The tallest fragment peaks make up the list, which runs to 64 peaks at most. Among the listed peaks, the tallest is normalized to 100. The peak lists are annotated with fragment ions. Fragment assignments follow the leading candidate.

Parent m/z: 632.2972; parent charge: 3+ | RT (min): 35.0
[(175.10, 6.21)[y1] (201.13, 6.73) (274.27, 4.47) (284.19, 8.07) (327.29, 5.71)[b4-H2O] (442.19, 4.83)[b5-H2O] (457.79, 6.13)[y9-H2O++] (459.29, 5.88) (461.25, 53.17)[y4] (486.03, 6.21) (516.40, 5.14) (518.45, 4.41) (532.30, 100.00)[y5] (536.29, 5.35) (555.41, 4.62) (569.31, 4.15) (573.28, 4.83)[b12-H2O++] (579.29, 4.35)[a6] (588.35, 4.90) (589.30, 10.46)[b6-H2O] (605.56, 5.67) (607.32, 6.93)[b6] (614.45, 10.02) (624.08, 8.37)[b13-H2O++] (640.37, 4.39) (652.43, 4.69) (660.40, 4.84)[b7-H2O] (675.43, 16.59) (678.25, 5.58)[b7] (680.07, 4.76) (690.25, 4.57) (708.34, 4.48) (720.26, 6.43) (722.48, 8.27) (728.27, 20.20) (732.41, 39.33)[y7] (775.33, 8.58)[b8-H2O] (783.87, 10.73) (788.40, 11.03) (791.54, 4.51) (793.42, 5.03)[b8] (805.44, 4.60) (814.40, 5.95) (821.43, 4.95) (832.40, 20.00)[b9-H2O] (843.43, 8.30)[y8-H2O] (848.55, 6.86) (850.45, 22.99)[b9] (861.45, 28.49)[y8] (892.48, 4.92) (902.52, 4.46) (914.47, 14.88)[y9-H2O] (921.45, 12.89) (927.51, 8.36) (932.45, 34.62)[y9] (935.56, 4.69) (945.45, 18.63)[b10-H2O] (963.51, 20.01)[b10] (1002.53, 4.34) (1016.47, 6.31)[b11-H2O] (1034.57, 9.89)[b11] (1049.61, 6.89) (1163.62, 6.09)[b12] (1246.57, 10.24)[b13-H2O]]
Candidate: AATTDFADGIAETVAGNDR
Certainty: very high, 99%
Modified residues: none
Elemental formula: C78H123N23O32
Mass error: -0.4 ppm
Share of listed intensity explained: 66%
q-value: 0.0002
Measured neutral mass: 1893.870 Da
Residues the ladder does not order: A1-F6, T13-V14, G16-D18

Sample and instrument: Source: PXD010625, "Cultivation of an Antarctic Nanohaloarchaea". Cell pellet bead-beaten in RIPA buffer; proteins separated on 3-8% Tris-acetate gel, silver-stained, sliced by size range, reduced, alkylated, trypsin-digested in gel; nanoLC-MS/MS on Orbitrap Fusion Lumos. Experimental condition: run type: fraction series; organism: Candidatus Nanohaloarchaeum antarcticus with Halorubrum lacusprofundi (enrichment co-culture); material: cells (whole cell protein extract); extract: SDS-PAGE gel slice, in-gel trypsin digest; fraction: gel slice 95-175 kDa. The proteins had been digested by trypsin. For these measurements the instrument was Orbitrap Fusion Lumos. Fragments were measured at unit resolution, so match them within 0.5 m/z.